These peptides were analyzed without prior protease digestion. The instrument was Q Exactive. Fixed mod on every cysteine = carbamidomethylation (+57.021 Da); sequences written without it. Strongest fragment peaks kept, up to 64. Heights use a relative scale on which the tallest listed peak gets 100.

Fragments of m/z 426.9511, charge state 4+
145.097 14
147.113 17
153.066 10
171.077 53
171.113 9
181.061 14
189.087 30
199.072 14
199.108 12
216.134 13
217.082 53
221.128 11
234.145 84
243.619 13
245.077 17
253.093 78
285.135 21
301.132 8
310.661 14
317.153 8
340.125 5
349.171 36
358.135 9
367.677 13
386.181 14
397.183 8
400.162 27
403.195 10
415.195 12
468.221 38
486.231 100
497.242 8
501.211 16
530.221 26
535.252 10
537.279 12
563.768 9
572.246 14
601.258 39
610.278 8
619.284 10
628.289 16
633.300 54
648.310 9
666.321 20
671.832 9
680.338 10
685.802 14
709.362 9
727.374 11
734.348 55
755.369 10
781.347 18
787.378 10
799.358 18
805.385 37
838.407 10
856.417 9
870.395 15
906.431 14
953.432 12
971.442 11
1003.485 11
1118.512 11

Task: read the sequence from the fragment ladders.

The precursor is at m/z 426.9511, its charge is 4+, and its neutral mass is 1703.775 Da.

y series, read from the C-terminus, beginning at water plus a proton (19.018):
y1 147.113: +128.095 = K
y2 234.145: +87.032 = S
y3 349.171: +115.026 = D
y4 486.231: +137.060 = H
y5 633.300: +147.069 = F
y6 734.348: +101.048 = T
y7 805.385: +71.037 = A
y8 906.431: +101.046 = T
y9 1003.485: +97.054 = P
Mass difference, last y ion to MH+: 701.30 = a stretch that the mass alone does not identify

Take a proton (1.007) as the start and read the b series from the N-terminus:
b2 217.082: +216.075 = a gap that may be D + T, or E + S (this step gives no order)
b? 799.358: +582.276 = a stretch that the mass alone does not identify
b? 971.442: +172.084 = a gap that may be A + T (this step gives no order)

Between the cleavages of b 217.082 and y 1003.485, by the precursor mass: 485.22 = a stretch that the mass alone does not identify

Result: <gap 216.075><gap 485.22>PTATFHDSK, incomplete where a mass is shown.

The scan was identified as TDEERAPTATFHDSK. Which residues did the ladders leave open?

Gap 216.075 -> TD (216.075)
Gap 485.22 -> EERA (485.223)
The whole peptide comes to 1703.775 Da, against 1703.775 measured.

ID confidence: firm
Explained peaks:
486.231 y4
234.145 y2
253.093 internal-HD
734.348 y6
633.300 y5
217.082 b2
468.221 y4-H2O
805.385 y7
349.171 y3
189.087 a2
400.162 internal-FHD
530.221 internal-DEER
285.135 internal-FH
781.347 b7-H2O
799.358 b7
147.113 y1
245.077 internal-DE
501.211 internal-TFHD
906.431 y8
386.181 internal-TFH
199.072 b2-H2O
216.134 y2-H2O
243.619 y4^2+
367.677 y6^2+
199.108 internal-PT
953.432 b9-H2O
415.195 internal-EER
1003.485 y9
971.442 b9
680.338 y12^2+
403.195 y7^2+
535.252 y14^3+
787.378 y7-H2O
171.113 internal-PT-CO
317.153 y5^2+
397.183 internal-EER-H2O
610.278 b11^2+
340.125 internal-HDS